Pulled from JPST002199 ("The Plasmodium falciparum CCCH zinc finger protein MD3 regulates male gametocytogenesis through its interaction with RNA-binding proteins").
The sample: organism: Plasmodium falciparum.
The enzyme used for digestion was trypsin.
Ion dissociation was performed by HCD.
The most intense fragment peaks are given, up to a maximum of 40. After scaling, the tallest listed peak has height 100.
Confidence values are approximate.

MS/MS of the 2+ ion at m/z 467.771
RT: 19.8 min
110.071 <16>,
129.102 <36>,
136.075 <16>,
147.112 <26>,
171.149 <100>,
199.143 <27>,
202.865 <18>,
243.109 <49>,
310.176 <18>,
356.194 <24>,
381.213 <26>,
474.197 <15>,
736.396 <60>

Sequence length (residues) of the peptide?
8 residues in total.

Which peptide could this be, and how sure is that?
VVNQIAYK
Probability correct: 0.98
Close rivals: n/a

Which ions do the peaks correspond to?
y1-H2O at 129.102, imm(Y) at 136.075, y1 at 147.112, a2 at 171.149, b2 at 199.143, int. NQ at 243.109, y2 at 310.176, int. NQI at 356.194, y3 at 381.213, y6 at 736.396

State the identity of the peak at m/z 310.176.
The peak at m/z 310.176 is the ion y2, which here means the last 2 residues (YK), charge 1+.

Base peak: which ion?
m/z 171.149 is identified as a2, representing the first 2 residues (VV), charge 1+, minus CO.

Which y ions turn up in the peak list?
y1, y2, y3 and y6.

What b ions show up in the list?
b2.